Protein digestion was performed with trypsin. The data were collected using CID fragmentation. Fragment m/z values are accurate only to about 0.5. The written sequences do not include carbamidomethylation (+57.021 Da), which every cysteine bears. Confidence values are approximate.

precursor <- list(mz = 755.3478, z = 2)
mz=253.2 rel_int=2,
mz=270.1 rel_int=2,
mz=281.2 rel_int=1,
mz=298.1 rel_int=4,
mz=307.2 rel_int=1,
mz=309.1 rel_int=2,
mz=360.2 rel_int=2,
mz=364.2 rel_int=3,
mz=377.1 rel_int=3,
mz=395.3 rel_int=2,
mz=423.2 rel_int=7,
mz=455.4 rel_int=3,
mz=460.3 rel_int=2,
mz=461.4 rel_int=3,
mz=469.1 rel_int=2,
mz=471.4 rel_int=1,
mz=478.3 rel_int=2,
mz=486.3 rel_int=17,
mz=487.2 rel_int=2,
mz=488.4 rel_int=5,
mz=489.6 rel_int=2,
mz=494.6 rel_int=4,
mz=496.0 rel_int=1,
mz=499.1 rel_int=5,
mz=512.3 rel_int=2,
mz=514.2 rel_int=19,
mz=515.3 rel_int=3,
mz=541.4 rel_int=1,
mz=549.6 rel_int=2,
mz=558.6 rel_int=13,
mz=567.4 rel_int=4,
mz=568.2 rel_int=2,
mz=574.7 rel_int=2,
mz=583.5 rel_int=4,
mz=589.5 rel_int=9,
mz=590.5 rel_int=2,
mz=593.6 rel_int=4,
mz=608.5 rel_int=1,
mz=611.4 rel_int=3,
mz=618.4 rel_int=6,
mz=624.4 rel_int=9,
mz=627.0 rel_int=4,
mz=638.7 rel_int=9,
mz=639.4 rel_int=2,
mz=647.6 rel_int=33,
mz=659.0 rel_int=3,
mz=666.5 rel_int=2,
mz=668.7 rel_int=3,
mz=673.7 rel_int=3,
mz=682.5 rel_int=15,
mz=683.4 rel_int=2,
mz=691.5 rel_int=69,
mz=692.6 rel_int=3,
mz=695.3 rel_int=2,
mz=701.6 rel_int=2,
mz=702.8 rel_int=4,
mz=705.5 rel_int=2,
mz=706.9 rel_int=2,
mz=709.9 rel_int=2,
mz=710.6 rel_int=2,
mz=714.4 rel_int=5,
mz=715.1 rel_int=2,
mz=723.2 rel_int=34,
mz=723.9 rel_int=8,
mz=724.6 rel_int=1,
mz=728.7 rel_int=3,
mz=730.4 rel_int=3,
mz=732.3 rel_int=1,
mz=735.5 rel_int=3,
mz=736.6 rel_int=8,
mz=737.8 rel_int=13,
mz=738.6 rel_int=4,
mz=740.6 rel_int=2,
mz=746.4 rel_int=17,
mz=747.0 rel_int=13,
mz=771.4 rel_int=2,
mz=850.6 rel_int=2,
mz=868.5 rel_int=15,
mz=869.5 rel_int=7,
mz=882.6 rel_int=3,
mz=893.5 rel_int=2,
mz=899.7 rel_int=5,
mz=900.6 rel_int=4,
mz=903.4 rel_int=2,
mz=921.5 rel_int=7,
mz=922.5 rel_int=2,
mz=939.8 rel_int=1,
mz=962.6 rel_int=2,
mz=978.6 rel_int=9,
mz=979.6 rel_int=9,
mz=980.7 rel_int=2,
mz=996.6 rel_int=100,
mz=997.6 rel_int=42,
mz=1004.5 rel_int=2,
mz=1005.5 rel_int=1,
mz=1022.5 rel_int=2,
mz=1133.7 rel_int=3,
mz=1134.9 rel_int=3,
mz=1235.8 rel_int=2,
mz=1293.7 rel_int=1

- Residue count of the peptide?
  It has 12 residues.

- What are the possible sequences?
  SECHPFYTGRQK, 99%

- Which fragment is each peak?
  - b3, 377.1
- a4, 486.3
- y4, 488.4
- y4 13C, 489.6
- b4, 514.2
- b4 13C, 515.3
- y9-H2O^2+, 558.6
- y9^2+, 567.4
- a5, 583.5
- y5, 589.5
- y5 13C, 590.5
- b5, 611.4
- y10-H2O^2+, 638.7
- y10^2+, 647.6
- b11^2+, 682.5
- a6, 730.4
- y6-NH3, 735.5
- parent-H2O^2+, 746.4
- y7-NH3, 882.6
- y7, 899.7
- y7 13C, 900.6
- b7, 921.5
- b7 13C, 922.5
- y8-H2O, 978.6
- y8-NH3, 979.6
- y8-NH3 13C, 980.7
- y8, 996.6
- y8 13C, 997.6
- y9, 1133.7
- y9 13C, 1134.9
- b10, 1235.8

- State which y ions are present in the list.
  y4, y5, y7, y8, y9 and y10.

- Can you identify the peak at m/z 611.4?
  At m/z 611.4 the ion is b5, which denotes the first 5 residues (SECHP), charge 1+.

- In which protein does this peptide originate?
  Large ribosomal subunit protein bL31 (rpmE, Q03223), residues 37 to 48.

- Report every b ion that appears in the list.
  b3, b4, b5, b7, b10 and b11.